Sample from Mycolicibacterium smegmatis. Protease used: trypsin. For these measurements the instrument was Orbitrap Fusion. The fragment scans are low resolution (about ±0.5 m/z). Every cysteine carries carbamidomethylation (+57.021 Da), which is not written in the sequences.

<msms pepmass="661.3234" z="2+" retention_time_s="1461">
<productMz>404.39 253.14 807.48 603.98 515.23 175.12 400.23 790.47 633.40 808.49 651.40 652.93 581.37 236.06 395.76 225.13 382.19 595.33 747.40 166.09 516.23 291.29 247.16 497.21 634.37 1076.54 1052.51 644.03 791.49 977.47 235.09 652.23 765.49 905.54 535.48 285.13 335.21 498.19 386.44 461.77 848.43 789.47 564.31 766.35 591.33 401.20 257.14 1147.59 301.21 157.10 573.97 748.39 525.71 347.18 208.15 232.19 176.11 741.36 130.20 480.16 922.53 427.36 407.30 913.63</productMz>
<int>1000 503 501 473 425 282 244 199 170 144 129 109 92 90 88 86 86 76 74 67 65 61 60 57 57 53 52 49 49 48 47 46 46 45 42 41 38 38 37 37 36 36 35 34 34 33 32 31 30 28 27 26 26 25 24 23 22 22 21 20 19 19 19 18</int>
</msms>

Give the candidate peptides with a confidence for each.
#1 DHFDPEHLRR [confident, 99%]

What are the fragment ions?
y1 (175.12), y4 (581.37), y6 (807.48), y6²⁺ (404.39), y7 (922.53), y7²⁺ (461.77), y8²⁺ (535.48), y9²⁺ (603.98), b2 (253.14), b3 (400.23), b4 (515.23), b6 (741.36), b9 (1147.59), y1-H2O (157.10), y3-NH3 (427.36), y4-NH3 (564.31), y6-H2O (789.47), y6-NH3 (790.47), y7-NH3 (905.54), y8-NH3 (1052.51), b2-H2O (235.09), b2-NH3 (236.06), b3-H2O (382.19), b4-H2O (497.21), a2 (225.13), b3 iso1 (401.20), b4 iso1 (516.23), y6-NH3 iso1 (791.49), y6 iso1 (808.49)